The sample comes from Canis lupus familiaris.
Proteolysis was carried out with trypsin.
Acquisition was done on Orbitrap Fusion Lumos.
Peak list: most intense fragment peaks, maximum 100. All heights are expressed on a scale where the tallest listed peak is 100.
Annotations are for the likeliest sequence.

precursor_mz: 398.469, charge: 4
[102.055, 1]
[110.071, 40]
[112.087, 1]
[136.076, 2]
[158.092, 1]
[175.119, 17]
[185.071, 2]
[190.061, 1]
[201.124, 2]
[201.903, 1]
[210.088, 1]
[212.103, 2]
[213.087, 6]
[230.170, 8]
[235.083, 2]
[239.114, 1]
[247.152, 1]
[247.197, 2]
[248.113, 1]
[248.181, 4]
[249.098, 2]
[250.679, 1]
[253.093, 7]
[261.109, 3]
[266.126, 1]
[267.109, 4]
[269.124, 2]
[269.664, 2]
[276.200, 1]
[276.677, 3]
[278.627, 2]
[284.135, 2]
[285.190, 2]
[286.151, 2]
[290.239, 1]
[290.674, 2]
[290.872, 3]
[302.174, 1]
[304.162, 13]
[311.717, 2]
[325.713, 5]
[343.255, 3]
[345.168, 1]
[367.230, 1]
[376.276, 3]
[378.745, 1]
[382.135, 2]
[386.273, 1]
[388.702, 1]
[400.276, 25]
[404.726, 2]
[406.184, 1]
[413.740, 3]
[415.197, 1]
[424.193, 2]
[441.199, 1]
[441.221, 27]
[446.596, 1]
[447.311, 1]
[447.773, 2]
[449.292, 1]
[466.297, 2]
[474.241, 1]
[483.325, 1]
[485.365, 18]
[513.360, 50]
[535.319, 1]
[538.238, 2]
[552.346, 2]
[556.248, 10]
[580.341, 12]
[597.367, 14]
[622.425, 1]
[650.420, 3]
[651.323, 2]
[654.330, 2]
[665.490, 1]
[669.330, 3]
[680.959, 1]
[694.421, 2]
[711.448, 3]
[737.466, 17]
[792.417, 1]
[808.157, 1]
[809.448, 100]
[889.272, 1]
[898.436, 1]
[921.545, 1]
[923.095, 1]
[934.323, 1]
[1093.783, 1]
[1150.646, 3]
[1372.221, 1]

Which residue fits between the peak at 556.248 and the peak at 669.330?
The peaks are 113.082 apart, matching leucine or isoleucine (L/I) with residue mass 113.084.

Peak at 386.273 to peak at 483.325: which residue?
Peak-to-peak difference 97.052; matches proline (P), residue mass 97.053.

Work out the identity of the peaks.
y1 +R: 175.119
y2 +E: 304.162
y3 +H: 441.221
y4 +D: 556.248
y4++: 278.627
y5 +L: 669.330
b1 +(tmt)-R: 386.273
b2 +P: 483.325
b3 +N: 597.367
b4 +P: 694.421
b5 +D: 809.448
b8 +ILD: 1150.646
y1-NH3: 158.092
y2-H2O: 286.151
y3-NH3: 424.193
y4-H2O: 538.238
y5-H2O: 651.323
b2-NH3: 466.297
b3-NH3: 580.341
b3-NH3++: 290.674
b5-NH3: 792.417
PN internal: 212.103
PD internal: 213.087
HE-CO internal: 239.114
HE-H2O internal: 249.098
DH internal: 253.093
HE internal: 267.109
DHE internal: 382.135
E immonium: 102.055
H immonium: 110.071
R-NH3 immonium: 112.087
cleaved tag: 230.170

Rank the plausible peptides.
(tmt)-RPNPDILDHER
How sure: very high
Close rivals: n/a

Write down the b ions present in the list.
b1, b2, b3, b4, b5 and b8.

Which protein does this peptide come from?
Serine/arginine repetitive matrix 2 (SRRM2, A0A8C0T621), residues 52 to 62.

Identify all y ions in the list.
y1, y2, y3, y4 and y5.

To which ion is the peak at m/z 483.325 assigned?
m/z 483.325 is due to b2, that is, the first 2 residues (RP), charge 1+.